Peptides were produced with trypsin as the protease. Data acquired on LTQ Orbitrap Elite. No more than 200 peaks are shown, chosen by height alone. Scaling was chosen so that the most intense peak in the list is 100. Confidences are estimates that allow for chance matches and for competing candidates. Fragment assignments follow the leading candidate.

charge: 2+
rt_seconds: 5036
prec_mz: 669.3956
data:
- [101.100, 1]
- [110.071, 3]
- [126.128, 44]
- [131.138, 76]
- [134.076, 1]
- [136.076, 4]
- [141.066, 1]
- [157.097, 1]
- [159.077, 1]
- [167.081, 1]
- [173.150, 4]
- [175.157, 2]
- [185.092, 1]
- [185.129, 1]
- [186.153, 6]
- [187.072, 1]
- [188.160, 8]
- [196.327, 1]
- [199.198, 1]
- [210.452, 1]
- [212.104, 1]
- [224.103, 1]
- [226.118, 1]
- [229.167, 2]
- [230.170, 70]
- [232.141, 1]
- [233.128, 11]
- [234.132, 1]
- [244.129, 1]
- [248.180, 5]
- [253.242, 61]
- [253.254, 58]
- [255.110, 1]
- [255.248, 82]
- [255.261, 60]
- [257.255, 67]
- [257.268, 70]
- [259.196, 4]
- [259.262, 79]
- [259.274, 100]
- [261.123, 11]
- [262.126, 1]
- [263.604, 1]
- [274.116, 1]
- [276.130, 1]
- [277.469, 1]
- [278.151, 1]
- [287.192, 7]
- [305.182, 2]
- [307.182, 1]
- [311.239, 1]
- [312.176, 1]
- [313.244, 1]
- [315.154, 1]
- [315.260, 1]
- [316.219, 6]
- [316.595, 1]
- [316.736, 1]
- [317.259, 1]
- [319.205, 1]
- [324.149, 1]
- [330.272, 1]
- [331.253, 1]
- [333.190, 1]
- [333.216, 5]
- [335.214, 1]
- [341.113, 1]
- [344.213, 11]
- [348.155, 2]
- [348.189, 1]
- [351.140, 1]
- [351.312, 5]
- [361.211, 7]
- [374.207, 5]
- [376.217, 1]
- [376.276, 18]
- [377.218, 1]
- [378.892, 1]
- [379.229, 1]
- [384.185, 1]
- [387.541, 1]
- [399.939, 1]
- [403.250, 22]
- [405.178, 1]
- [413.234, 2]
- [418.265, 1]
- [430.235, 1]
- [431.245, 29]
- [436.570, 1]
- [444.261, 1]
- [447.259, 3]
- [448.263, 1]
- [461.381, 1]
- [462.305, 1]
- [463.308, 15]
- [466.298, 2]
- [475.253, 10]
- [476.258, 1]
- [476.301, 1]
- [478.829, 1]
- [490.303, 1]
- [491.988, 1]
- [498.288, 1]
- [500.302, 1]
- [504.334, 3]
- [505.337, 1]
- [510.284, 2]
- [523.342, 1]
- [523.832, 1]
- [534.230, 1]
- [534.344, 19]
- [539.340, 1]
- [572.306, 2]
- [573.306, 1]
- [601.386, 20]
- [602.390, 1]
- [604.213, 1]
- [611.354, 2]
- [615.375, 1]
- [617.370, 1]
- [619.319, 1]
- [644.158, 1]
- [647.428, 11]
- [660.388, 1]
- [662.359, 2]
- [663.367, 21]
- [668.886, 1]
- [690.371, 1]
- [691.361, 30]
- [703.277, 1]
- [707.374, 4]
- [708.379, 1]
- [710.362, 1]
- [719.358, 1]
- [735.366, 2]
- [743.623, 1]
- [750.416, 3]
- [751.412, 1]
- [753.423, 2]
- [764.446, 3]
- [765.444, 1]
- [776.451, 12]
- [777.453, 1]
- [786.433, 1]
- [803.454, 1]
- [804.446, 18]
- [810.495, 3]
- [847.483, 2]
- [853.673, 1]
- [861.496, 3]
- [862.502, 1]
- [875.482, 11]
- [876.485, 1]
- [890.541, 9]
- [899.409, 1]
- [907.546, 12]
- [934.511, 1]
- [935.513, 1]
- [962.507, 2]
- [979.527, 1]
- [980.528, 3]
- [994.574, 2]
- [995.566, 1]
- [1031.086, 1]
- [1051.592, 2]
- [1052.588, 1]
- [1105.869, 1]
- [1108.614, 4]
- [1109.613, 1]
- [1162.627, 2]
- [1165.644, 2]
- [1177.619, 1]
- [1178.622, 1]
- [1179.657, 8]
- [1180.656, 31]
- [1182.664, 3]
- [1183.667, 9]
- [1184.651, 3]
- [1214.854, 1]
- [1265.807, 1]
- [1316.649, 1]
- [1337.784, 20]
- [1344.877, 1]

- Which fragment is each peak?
  376.276 (y1 +K(+229.16)), 463.308 (y2 +S), 534.344 (y3 +A), 647.428 (y4 +L), 810.495 (y5 +Y), 907.546 (y6 +P), 994.574 (y7 +S), 1051.592 (y8 +G), 287.192 (b1 +(+229.16)-G), 344.213 (b2 +G), 431.245 (b3 +S), 691.361 (b5 +PY), 804.446 (b6 +L), 875.482 (b7 +A), 962.507 (b8 +S), 413.234 (b3-H2O), 510.284 (b4-H2O), 786.433 (b6-H2O), 259.196 (a1), 316.219 (a2), 403.250 (a3), 663.367 (a5), 776.451 (a6), 847.483 (a7), 660.388 (prec-H2O++), 1337.784 (prec), 136.076 (imm. Y), 230.170 (whole tag), 126.128 (reporter ion), 131.138 (reporter ion), 777.453 (a6 isotope), 876.485 (b7 isotope), 1052.588 (y8 isotope)

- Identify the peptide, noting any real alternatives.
  (+229.16)-GGSPYLASK(+229.16), 99%
Another precursor seems to contribute: (+229.16)-MNPYPQK(+229.16) (2+, m/z 668.38): 475.253 (b2), 504.334 (y2), 572.306 (b3), 601.386 (y3), 735.366 (b4), 764.446 (y4)